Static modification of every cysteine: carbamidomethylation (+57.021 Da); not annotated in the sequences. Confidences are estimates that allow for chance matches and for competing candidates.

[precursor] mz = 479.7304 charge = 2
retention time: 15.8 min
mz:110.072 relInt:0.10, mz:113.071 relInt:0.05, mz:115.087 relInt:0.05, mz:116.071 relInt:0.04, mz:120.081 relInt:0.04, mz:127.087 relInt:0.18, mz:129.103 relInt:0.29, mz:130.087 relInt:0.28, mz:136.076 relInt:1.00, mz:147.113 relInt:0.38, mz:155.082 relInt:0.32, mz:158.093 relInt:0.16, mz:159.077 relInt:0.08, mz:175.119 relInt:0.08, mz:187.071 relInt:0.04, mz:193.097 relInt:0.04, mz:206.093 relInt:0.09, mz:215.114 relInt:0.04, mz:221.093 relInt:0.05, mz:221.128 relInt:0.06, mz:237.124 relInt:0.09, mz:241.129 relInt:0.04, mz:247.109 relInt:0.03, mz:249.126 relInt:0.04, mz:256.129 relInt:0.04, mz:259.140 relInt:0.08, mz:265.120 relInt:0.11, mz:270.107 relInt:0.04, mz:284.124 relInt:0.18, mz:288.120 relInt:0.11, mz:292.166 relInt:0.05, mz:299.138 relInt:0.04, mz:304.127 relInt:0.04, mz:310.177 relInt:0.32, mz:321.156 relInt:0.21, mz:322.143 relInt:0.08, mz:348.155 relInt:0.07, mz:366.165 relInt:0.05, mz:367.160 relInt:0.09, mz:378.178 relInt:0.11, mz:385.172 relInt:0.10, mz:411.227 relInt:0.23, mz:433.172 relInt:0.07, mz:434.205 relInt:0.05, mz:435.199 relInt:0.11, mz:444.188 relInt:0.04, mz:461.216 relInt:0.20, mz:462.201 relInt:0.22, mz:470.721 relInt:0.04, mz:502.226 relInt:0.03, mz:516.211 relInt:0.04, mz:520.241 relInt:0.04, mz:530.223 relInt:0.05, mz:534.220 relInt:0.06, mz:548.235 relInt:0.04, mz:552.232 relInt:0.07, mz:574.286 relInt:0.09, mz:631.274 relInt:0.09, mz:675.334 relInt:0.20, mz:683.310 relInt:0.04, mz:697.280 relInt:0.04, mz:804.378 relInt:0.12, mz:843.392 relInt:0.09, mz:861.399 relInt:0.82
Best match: PGETYTYK
P(correct): 99%
Modified residues: none
Elemental formula: C44H63N9O15
Calculated mass: 957.4444 Da
Precursor error: +2.0 ppm
Intensity explained: 70%
Backbone bonds with an ion: 7 of 7
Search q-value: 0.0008
Organism: Homo sapiens
Peak labels: [(127.087, "a2"), (129.103, "y1-H2O"), (130.087, "y1-NH3"), (136.076, "immonium Y"), (147.113, "y1"), (155.082, "b2"), (159.077, "int GE-CO"), (187.071, "int GE"), (237.124, "int TY-CO"), (247.109, "int TY-H2O"), (256.129, "a3"), (265.120, "int TY"), (270.107, "int GET-H2O"), (284.124, "b3"), (288.120, "int GET"), (292.166, "y2-H2O"), (310.177, "y2"), (348.155, "int TYT-H2O"), (366.165, "int TYT"), (367.160, "b4-H2O"), (385.172, "b4"), (411.227, "y3"), (470.721, "prec-H2O^2"), (520.241, "a5"), (530.223, "b5-H2O"), (548.235, "b5"), (574.286, "y4"), (631.274, "b6-H2O"), (675.334, "y5"), (804.378, "y6"), (843.392, "y7-H2O"), (861.399, "y7")]

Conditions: This sample is of Homo sapiens origin. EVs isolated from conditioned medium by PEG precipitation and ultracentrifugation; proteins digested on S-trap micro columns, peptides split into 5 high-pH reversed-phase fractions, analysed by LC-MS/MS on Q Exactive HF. Conditions of this sample: strain: primary bone marrow mesenchymal stem cells; material: extracellular vesicles from conditioned medium; treatment: 3D dynamic aggregate culture; medium: alpha-MEM with 10% EV-depleted fetal bovine serum; extract: PEG precipitation, S-trap digest, high pH reversed-phase fractionation. The protease used was trypsin. Acquired on Q Exactive HF.